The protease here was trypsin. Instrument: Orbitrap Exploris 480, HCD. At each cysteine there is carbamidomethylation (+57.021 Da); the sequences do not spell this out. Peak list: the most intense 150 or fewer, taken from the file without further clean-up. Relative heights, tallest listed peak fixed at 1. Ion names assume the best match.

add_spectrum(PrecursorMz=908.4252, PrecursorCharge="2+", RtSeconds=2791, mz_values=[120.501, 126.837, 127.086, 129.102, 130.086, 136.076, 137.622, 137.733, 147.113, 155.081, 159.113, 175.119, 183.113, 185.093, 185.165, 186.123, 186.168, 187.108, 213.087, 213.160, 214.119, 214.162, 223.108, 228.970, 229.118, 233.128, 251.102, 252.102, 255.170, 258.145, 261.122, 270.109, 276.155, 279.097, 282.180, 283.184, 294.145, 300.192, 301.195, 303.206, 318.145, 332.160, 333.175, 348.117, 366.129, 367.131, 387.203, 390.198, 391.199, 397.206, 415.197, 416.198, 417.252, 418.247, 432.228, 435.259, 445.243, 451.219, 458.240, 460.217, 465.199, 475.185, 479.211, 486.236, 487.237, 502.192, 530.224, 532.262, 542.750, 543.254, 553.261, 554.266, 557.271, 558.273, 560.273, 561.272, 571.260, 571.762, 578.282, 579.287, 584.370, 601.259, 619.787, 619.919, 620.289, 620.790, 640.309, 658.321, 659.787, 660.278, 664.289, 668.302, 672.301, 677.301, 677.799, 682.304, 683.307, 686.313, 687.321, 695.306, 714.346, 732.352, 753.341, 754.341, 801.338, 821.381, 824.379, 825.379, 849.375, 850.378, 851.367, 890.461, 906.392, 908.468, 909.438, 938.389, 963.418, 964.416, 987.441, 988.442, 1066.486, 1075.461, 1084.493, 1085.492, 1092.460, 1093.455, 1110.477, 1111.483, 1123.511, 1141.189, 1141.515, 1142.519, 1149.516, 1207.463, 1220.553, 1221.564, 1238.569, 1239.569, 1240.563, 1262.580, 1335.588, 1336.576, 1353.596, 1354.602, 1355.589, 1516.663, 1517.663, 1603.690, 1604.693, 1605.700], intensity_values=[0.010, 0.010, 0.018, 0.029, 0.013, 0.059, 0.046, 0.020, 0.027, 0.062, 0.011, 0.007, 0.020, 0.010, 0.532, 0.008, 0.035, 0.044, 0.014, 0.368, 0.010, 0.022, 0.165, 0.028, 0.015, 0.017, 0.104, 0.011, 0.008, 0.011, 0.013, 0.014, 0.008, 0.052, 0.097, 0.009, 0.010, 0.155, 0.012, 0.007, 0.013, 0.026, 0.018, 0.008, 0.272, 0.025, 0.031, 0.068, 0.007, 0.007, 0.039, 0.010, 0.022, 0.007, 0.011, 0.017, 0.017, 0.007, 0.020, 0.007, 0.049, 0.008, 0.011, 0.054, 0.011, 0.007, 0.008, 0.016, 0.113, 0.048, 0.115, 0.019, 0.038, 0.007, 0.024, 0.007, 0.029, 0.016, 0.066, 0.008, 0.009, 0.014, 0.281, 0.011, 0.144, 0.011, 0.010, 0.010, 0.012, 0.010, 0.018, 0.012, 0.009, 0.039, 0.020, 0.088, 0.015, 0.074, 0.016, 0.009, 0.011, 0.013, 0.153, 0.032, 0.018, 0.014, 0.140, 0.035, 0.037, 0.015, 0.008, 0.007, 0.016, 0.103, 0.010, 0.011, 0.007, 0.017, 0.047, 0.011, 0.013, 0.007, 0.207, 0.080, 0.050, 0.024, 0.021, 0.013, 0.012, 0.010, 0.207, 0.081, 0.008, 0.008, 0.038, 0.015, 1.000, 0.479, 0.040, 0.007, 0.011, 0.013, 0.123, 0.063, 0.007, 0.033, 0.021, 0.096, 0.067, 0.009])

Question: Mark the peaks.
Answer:
y1+ +K: 147.113
y2+ +E: 276.155
y3+ +G: 333.175
y4+ +G: 390.198
y5+ +Y: 553.261
y6+ +E: 682.304
y7+ +A: 753.341
y8+ +A: 824.379
y9+ +Y: 987.441
y10+ +P: 1084.493
y10++: 542.750
y11+ +G: 1141.515
y11++: 571.260
y12+ +P: 1238.569
y12++: 619.787
y13+ +D: 1353.596
y13++: 677.301
y14+ +Y: 1516.663
y15+ +S: 1603.690
b2+ +LV: 213.160
b3+ +S: 300.192
b5+ +YD: 578.282
b7+ +PG: 732.352
y1-H2O+: 129.102
y1-NH3+: 130.086
y2-H2O+: 258.145
y6-H2O+: 664.289
y10-H2O+: 1066.486
y11-H2O+: 1123.511
y12-H2O+: 1220.553
y13-H2O+: 1335.588
y13-NH3+: 1336.576
y13-H2O++: 668.302
b3-H2O+: 282.180
b4-H2O+: 445.243
b5-H2O+: 560.273
b7-H2O+: 714.346
a2+: 185.165
internal-PG-CO: 127.086
internal-PG: 155.081
internal-VS-CO: 159.113
internal-DP-CO: 185.093
internal-VS: 187.108
internal-DP: 213.087
internal-SY-CO: 223.108
internal-PY-CO: 233.128
internal-SY: 251.102
internal-PY: 261.122
internal-DPG: 270.109
internal-YD: 279.097
internal-GPY: 318.145
internal-PYA: 332.160
internal-SYD-H2O: 348.117
internal-SYD: 366.129
internal-PGPY: 415.197
internal-VSYD: 465.199
internal-PGPYA: 486.236
internal-PGPYAA: 557.271
internal-PYAAEY: 695.306
immonium Y: 136.076
a2+ isotope: 186.168
b2+ isotope: 214.162
b3-H2O+ isotope: 283.184
b3+ isotope: 301.195
internal-SYD isotope: 367.131
y4+ isotope: 391.199
internal-PGPY isotope: 416.198
internal-PGPYA isotope: 487.237
y10++ isotope: 543.254
y5+ isotope: 554.266
internal-PGPYAA isotope: 558.273
b5-H2O+ isotope: 561.272
y11++ isotope: 571.762
b5+ isotope: 579.287
y12++ isotope: 620.289
y12++ 2nd isotope: 620.790
y13++ isotope: 677.799
y6+ isotope: 683.307
y7+ isotope: 754.341
y8+ isotope: 825.379
y9+ isotope: 988.442
y10+ isotope: 1085.492
y11+ isotope: 1142.519
y12-H2O+ isotope: 1221.564
y12+ isotope: 1239.569
y12+ 2nd isotope: 1240.563
y13+ isotope: 1354.602
y14+ isotope: 1517.663
y15+ isotope: 1604.693
y15+ 2nd isotope: 1605.700

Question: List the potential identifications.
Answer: LVSYDPGPYAAEYGGEK
Reliability: confident